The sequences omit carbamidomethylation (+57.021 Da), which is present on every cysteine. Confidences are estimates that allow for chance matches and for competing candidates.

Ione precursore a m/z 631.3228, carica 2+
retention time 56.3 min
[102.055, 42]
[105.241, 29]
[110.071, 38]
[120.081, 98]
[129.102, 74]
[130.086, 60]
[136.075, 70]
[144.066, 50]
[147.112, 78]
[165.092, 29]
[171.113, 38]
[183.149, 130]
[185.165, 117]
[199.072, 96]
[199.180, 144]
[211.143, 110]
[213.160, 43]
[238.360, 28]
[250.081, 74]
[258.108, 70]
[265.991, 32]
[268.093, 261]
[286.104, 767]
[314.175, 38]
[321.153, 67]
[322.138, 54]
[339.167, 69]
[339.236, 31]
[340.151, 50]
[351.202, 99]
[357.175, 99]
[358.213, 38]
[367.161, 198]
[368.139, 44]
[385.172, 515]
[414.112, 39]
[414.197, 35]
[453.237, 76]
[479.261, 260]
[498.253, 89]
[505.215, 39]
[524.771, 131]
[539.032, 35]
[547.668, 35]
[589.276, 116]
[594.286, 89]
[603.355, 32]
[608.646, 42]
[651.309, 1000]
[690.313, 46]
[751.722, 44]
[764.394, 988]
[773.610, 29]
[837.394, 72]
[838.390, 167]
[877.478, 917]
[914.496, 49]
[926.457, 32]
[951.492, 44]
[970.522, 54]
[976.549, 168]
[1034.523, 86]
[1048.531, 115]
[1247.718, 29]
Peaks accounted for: 147.11 [y1 +K], 351.20 [y3 +GF], 479.26 [y5 +GA], 594.29 [y6 +D], 651.31 [y7 +G], 764.39 [y8 +I], 877.48 [y9 +L], 976.55 [y10 +V], 286.10 [b2 +(ac)-EN], 385.17 [b3 +V], 498.25 [b4 +L], 129.10 [y1-H2O], 130.09 [y1-NH3], 268.09 [b2-H2O], 367.16 [b3-H2O], 144.07 [a1], 258.11 [a2], 357.18 [a3], 171.11 [internal IG], 185.17 [internal VL-CO], 213.16 [internal VL], 102.06 [E immonium], 120.08 [F immonium]
Plausible peptides:
1) (ac)-ENVLIGDGAGFK	99%
Modifications: acetylation on the N-terminus; Mass error: -3.1 ppm; Bond coverage: 8 of 11; From protein: Medium-chain specific acyl-CoA dehydrogenase, mitochondrial (ACADM, P11310)

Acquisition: organism=Homo sapiens. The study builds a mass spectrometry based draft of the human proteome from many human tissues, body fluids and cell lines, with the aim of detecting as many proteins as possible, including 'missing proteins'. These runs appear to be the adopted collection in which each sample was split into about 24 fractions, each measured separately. Peptides were generated by digestion with trypsin. Fragmented by HCD.